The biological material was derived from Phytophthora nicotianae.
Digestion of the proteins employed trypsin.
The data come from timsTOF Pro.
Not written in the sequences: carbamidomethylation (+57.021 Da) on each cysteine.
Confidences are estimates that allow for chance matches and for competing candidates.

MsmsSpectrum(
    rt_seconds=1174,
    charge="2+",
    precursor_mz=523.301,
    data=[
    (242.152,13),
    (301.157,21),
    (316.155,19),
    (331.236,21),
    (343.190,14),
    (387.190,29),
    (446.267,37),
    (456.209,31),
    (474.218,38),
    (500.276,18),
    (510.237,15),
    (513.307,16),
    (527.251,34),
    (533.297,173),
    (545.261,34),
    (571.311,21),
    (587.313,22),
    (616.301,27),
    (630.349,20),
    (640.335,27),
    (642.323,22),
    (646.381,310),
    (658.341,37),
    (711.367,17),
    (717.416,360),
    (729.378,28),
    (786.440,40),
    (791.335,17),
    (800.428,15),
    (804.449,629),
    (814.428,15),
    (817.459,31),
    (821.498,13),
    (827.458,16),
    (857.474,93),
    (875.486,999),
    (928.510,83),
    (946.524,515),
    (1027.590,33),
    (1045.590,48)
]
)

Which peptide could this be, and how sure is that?
VAASALSDIAK
Confidence: 0.99

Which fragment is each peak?
875.486,y9
804.449,y8
946.524,y10
717.416,y7
646.381,y6
533.297,y5
857.474,y9-H2O
928.510,y10-H2O
1045.590,precursor
786.440,y8-H2O
446.267,y4
387.190,int. ALSD
331.236,y3
316.155,int. LSD
513.307,b6
242.152,b3

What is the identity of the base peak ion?
m/z 875.486 = y9; the last 9 residues (ASALSDIAK), charge 1+.

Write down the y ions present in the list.
y3, y4, y5, y6, y7, y8, y9 and y10.